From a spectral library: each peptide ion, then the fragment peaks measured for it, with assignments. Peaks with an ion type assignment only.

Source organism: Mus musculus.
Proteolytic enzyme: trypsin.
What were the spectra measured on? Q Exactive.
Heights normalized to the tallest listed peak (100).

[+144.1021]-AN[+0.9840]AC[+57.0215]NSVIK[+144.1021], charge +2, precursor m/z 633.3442
145.108 46 tag ion
188.151 36 a1
216.145 20 b1
275.081 5 internal C[+57.0215]N
291.215 100 y1
331.173 49 b2
374.215 4 a3
402.210 13 b3
404.299 56 y2
503.367 12 y3
562.241 6 b4
590.402 12 y4
676.285 11 b5
704.444 9 y5
735.323 6 a6
745.307 10 b6-H2O
763.316 19 b6
834.387 6 a7
844.377 9 b7-H2O
862.384 11 b7
864.474 12 y6
935.510 35 y7
975.463 8 b8
1050.534 18 y8
Posterior probability: 99%

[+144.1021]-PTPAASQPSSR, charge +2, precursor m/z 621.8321
145.108 36 tag ion
158.093 11 y1-NH3
169.097 11 internal PA
175.119 37 y1
185.092 8 internal PS
199.108 7 internal TP
216.098 9 internal SQ
240.134 24 internal PAA
242.162 29 b1
245.124 11 y2-NH3
262.151 8 y2
315.215 44 a2
327.166 12 internal PAAS
332.156 7 y3-NH3
343.210 35 b2
429.209 50 y4-NH3
446.236 39 y4
455.225 23 internal PAASQ
511.300 14 b4
557.268 8 y5-NH3
582.338 19 b5
612.826 9 precursor-H2O^2
651.362 8 b6-H2O
661.327 12 y6
669.370 9 b6
732.365 13 y7
779.419 8 b7-H2O
797.430 15 b7
803.401 13 y8
882.443 9 y9-H2O
883.431 14 y9-NH3
900.454 100 y9
1001.502 20 y10
1068.542 8 b10
Posterior probability: 99%